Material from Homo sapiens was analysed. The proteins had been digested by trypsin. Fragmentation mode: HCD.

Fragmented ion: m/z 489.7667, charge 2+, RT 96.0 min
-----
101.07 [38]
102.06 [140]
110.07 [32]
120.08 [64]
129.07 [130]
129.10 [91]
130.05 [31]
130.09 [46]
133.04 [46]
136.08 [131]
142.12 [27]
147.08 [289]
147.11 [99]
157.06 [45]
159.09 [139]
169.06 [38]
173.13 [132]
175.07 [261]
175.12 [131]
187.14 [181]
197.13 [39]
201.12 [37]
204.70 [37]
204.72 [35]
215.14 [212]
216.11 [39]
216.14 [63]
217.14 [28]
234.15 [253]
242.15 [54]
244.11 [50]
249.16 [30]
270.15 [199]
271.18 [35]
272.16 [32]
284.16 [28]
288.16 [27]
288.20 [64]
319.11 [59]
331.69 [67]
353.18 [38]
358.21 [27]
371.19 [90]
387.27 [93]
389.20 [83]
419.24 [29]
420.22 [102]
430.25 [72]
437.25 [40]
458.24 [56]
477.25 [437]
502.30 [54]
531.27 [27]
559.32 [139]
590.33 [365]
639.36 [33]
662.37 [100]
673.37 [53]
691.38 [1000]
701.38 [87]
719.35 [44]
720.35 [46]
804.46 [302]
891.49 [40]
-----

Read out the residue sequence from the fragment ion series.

The precursor sits at m/z 489.7667 with charge 2+, so the neutral mass is 977.519 Da.

y-ion ladder, read starting at the C-terminus, from H2O plus a proton (19.018):
y1 147.11: +128.09 = K
y2 234.15: +87.04 = S
y3 420.22: +186.07 = W
y4 477.25: +57.03 = G
y5 590.33: +113.08 = L/I
y6 691.38: +101.05 = T
y7 804.46: +113.08 = L/I
y8 891.49: +87.03 = S
From the last y ion to the whole peptide (MH+): 87.04 = S

b series read N-terminus first; origin at a proton (1.007):
b2 175.07: +174.06 = possibly S + S
b3 288.16: +113.09 = L/I
b4 389.20: +101.04 = T

Peptide match SSITLGWSK; calc. mass 977.518 Da. Note that the steps do not separate L from I.

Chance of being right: 0.99
Peak identities: 129.10 -> y1-H2O; 130.09 -> y1-NH3; 147.08 -> a2; 147.11 -> y1; 157.06 -> b2-H2O; 159.09 -> Imm-W; 173.13 -> internal-SI-CO; 175.07 -> b2; 187.14 -> internal-IT-CO; 197.13 -> internal-IT-H2O; 201.12 -> internal-SI; 215.14 -> internal-IT; 216.11 -> internal-GW-CO; 216.14 -> y2-H2O; 234.15 -> y2; 244.11 -> internal-GW; 270.15 -> b3-H2O; 272.16 -> internal-TLG; 288.16 -> b3; 371.19 -> b4-H2O; 389.20 -> b4; 420.22 -> y3; 437.25 -> y8-H2O^2; 458.24 -> internal-TLGW; 477.25 -> y4; 590.33 -> y5; 673.37 -> y6-H2O; 691.38 -> y6; 804.46 -> y7; 891.49 -> y8